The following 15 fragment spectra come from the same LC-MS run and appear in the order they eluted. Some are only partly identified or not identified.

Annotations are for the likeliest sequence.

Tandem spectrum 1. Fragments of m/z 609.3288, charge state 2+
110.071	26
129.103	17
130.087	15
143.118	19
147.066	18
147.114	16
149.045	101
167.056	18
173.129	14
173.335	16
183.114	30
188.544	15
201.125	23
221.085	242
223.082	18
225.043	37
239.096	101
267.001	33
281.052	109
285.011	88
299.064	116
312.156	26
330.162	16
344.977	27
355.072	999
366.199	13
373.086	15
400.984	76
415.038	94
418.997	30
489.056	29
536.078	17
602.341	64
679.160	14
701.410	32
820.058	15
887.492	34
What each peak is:
mz,ion
147.114,y1 +K
602.341,y5
701.410,y6 +V
887.492,y7 +W
201.125,b2 +VT
129.103,y1-H2O
130.087,y1-NH3
183.114,b2-H2O
312.156,b3-H2O
173.129,a2
Possible identities:
  VTEWVANNRK at M+1: 90%

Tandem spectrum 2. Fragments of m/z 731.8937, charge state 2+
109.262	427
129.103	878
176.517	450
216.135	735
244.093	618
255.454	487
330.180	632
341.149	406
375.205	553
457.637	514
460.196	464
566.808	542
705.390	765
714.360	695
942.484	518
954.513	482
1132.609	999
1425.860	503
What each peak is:
mz,ion
1132.609,y10
566.808,y10^2
216.135,b2 +SK
330.180,b3 +N
129.103,y1-H2O
Possible identities:
  SKNPQTTPVNFTK at M+1: 90%

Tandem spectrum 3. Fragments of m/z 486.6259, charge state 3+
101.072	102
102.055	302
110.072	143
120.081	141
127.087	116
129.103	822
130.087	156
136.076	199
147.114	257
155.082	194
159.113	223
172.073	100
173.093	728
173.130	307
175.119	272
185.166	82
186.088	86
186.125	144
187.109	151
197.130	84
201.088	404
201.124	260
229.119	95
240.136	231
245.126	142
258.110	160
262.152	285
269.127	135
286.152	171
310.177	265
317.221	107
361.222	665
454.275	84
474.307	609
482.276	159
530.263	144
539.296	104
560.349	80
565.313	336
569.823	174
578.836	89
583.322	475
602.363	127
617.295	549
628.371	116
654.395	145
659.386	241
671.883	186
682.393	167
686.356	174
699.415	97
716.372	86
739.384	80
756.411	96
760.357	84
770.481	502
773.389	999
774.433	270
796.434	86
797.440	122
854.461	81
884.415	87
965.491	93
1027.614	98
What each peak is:
mz,ion
147.114,y1 +K
317.221,y3 +GI
159.113,y3^2
560.349,y5 +KD
770.481,y7 +PI
1027.614,y9 +EK
578.836,y10^2 +E
628.371,y11^2 +V
671.883,y12^2 +S
201.124,b2 +LS
129.103,y1-H2O
130.087,y1-NH3
569.823,y10-H2O^2
173.130,a2
102.055,E immonium
Possible identities:
  LSVEEKPIKDGIK at M+2: 99%

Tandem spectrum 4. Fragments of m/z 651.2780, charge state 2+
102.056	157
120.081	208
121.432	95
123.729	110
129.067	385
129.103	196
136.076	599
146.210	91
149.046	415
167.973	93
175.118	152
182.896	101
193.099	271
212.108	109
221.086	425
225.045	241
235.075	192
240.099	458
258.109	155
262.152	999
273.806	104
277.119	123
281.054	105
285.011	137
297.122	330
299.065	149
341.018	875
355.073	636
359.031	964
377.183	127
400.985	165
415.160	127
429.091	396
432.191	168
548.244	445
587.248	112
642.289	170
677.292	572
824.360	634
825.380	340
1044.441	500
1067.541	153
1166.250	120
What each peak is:
mz,ion
175.118,y1 +R
262.152,y2 +S
377.183,y3 +N(deam)
548.244,y5 +GN
677.292,y6 +E
824.360,y7 +F
1044.441,y9 +GY
258.109,b2 +EQ
240.099,b2-H2O
297.122,b3-H2O
102.056,a1
277.119,internal FE
120.081,F immonium
136.076,Y immonium
Possible identities:
  EQGYFEGNN(deam)SR: 95%

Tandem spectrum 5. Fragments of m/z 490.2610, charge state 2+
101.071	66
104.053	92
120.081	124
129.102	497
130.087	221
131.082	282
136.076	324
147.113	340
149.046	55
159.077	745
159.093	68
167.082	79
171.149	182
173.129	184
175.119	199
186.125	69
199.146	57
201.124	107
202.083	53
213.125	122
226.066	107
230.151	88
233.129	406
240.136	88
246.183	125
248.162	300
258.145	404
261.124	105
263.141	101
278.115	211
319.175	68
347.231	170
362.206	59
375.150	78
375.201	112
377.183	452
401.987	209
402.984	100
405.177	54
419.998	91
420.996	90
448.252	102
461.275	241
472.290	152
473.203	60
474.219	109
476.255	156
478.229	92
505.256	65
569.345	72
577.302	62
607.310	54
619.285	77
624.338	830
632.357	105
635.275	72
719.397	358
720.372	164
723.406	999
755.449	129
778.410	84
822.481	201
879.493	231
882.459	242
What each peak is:
mz,ion
147.113,y1 +K
246.183,y2 +V
632.357,y6
719.397,y7 +S
882.459,y8 +Y
261.124,b2 +PY
635.275,b6
129.102,y1-H2O
130.087,y1-NH3
233.129,a2
136.076,Y immonium
Possible identities:
  PYSATDVVK: 99%

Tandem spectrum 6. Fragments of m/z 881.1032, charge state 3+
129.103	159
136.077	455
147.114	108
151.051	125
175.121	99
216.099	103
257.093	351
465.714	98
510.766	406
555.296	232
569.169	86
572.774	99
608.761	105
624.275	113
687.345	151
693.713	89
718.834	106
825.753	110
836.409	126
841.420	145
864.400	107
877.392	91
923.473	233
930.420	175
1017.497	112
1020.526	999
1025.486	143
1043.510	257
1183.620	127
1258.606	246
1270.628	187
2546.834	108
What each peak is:
mz,ion
147.114,y1 +K
923.473,y9
1020.526,y10 +P
510.766,y10^2
1270.628,y12 +SY
930.420,b8
465.714,b8^2
1043.510,b9 +I
572.774,b10^2 +T
1258.606,b11 +N
129.103,y1-H2O
1025.486,b9-H2O
216.099,internal TN
136.077,Y immonium
Possible identities:
  KDISNQEDITNISYPSSSDSVLTK: 90%

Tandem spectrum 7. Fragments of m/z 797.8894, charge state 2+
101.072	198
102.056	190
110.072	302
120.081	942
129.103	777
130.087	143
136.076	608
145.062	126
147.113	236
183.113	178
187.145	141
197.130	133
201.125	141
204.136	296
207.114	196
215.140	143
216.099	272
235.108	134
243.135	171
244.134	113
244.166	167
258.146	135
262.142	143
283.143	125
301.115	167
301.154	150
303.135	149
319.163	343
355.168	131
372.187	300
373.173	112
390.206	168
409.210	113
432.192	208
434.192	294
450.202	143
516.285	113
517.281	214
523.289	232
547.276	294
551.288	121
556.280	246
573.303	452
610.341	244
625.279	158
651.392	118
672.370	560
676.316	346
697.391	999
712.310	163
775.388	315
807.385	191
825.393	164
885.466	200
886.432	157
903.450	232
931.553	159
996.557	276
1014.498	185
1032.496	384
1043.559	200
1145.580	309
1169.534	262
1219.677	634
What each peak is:
mz,ion
147.113,y1 +K
204.136,y2 +G
319.163,y3 +N(deam)
434.192,y4 +D
547.276,y5 +L
676.316,y6 +E
775.388,y7 +V
903.450,y8 +Q
1032.496,y9 +E
1145.580,y10 +L
235.108,b2 +FS
450.202,b4 +NT
129.103,y1-H2O
130.087,y1-NH3
301.154,y3-H2O
886.432,y8-NH3
432.192,b4-H2O
207.114,a2
303.135,internal SNT
101.072,Q immonium
102.056,E immonium
120.081,F immonium
Possible identities:
  FSNTLEQVELDN(deam)GK: 99%

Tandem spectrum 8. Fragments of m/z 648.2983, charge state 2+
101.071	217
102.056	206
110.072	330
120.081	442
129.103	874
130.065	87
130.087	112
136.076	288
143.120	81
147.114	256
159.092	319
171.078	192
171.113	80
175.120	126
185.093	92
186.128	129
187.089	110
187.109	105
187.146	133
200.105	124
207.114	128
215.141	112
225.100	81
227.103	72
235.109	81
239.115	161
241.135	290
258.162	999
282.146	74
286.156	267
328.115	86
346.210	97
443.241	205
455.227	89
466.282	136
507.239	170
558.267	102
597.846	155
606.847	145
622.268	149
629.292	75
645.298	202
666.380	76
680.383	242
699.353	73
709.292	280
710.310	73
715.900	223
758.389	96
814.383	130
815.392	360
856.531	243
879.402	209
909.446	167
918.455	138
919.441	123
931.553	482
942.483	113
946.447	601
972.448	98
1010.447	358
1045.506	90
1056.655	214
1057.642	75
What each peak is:
mz,ion
175.120,y1 +R
507.239,y4 +GQM(ox)
622.268,y5 +N(deam)
709.292,y6 +S
879.402,y8 +GL
1010.447,y9 +M
286.156,b2 +WV
443.241,y4-CH4SO
558.267,y5-CH4SO
645.298,y6-CH4SO
758.389,y7-CH4SO
946.447,y9-CH4SO
258.162,a2
101.071,Q immonium
159.092,W immonium
Possible identities:
  WVMGLSN(deam)GQM(ox)R: 99%

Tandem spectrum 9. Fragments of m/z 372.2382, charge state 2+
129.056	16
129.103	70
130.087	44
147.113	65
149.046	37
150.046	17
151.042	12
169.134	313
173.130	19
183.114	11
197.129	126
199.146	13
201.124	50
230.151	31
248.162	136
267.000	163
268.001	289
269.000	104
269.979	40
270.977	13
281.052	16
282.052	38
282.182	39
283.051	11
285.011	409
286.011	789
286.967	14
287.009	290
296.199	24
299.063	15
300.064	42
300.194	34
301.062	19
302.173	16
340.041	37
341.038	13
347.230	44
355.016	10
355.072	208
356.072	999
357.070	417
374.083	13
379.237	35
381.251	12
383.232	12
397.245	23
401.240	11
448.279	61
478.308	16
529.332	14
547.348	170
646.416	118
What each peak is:
mz,ion
147.113,y1 +K
248.162,y2 +T
347.230,y3 +V
448.279,y4 +T
547.348,y5 +V
646.416,y6 +V
197.129,b2 +PV
296.199,b3 +V
397.245,b4 +T
129.103,y1-H2O
130.087,y1-NH3
230.151,y2-H2O
529.332,y5-H2O
379.237,b4-H2O
478.308,b5-H2O
169.134,a2
282.182,internal VVT-H2O
300.194,internal VVT
302.173,internal TVT
401.240,internal VTVT
Possible identities:
  PVVTVTK: 99%

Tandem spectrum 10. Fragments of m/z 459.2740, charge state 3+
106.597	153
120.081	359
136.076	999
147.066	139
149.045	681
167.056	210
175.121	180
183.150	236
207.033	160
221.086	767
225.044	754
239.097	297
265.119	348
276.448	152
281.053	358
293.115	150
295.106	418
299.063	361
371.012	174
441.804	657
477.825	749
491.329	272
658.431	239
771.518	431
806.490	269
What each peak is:
mz,ion
175.121,y1 +R
658.431,y5
771.518,y6 +I
491.329,y8^2 +PL
293.115,b2 +YE
265.119,a2
136.076,Y immonium
Possible identities:
  YETPLIELLKR at M+1: 99%

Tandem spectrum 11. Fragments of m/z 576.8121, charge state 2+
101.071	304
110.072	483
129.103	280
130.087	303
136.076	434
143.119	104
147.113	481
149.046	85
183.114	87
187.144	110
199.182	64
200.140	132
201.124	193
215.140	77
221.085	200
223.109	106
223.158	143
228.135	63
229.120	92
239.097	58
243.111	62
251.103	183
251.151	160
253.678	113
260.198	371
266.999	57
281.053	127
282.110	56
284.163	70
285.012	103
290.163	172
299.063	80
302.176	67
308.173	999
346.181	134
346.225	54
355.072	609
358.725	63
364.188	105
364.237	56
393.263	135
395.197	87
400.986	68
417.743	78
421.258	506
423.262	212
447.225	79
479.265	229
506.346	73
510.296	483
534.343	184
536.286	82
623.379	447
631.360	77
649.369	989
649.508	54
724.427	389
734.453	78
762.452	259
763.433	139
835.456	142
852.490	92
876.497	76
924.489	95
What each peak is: none made
Possible identities: unidentified

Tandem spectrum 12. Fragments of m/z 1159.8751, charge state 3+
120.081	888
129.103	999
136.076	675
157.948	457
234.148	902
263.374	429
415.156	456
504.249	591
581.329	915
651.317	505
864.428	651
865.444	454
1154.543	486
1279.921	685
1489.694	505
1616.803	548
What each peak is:
mz,ion
234.148,y2 +SK
581.329,y5 +SFI
504.249,b4
651.317,b5 +F
864.428,b7 +NV
1489.694,b12
129.103,y1-H2O
120.081,F immonium
136.076,Y immonium
Possible identities:
  YPDKFNVTYFVDDKQDDQDFDGEISFISK at M+2: 60%

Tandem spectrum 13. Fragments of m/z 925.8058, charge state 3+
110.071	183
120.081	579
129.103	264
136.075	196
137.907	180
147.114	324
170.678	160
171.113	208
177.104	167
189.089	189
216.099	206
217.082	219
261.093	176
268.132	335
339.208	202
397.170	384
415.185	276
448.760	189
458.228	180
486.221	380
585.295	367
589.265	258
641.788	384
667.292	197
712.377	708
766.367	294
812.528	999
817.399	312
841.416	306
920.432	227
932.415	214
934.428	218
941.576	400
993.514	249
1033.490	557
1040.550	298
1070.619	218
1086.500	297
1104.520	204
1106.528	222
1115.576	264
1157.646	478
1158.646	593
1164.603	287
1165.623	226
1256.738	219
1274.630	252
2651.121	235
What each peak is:
mz,ion
147.114,y1 +K
812.528,y7
941.576,y8 +E
1070.619,y9 +E
1157.646,y10 +S
934.428,b8
1033.490,b9 +V
129.103,y1-H2O
339.208,internal PIQ
415.185,internal PTSE
486.221,internal PTSEA
585.295,internal PTSEAV
1158.646,y10 iso1
Possible identities:
  MLMELNMAVPTSEAVSEEPIQLTIK at M+1: 90%

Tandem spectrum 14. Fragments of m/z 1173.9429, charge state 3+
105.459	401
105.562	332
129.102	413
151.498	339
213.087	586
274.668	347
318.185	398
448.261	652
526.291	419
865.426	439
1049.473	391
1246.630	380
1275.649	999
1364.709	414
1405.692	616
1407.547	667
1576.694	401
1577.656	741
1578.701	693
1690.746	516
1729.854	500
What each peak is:
mz,ion
448.261,y4
1275.649,y12
1729.854,y16
865.426,y16^2
318.185,b3 +GFL
129.102,y1-H2O
Possible identities:
  GFLSYLSWQKPVTAPLPDIEGQTNEGQIGLMK at M+2: 45%
  GFLSYLSWQ(deam)KPVTAPLPDIEGQTNEGQIGLMK at M+1: 10%
The 1 Da shift has two readings: isotope or deamidation.

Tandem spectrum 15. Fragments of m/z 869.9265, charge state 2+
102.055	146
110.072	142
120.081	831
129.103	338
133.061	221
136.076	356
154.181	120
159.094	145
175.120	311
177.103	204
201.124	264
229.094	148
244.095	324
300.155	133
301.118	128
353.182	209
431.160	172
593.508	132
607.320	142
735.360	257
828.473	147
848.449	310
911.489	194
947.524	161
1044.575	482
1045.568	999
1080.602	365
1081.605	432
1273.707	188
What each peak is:
mz,ion
175.120,y1 +R
735.360,y5
848.449,y6 +I
947.524,y7 +V
1044.575,y8 +P
177.103,a2
102.055,E immonium
110.072,H immonium
120.081,F immonium
Possible identities:
  GFFN(deam)NNPVIEFFHR: 35%
  GFFNN(deam)NPVIEFFHR: 25%
  GFFNNN(deam)PVIEFFHR: 15%

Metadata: The material is from Saccharomyces cerevisiae. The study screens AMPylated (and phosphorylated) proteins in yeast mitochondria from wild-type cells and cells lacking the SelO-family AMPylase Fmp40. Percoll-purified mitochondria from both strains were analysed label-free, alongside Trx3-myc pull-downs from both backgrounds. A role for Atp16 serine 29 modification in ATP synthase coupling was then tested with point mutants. Recorded for this sample: material: mitochondria; genotype: wild type; method: Orbitrap Exploris 480, DDA positive mode. Proteolytic enzyme: trypsin. Ion dissociation was performed by HCD.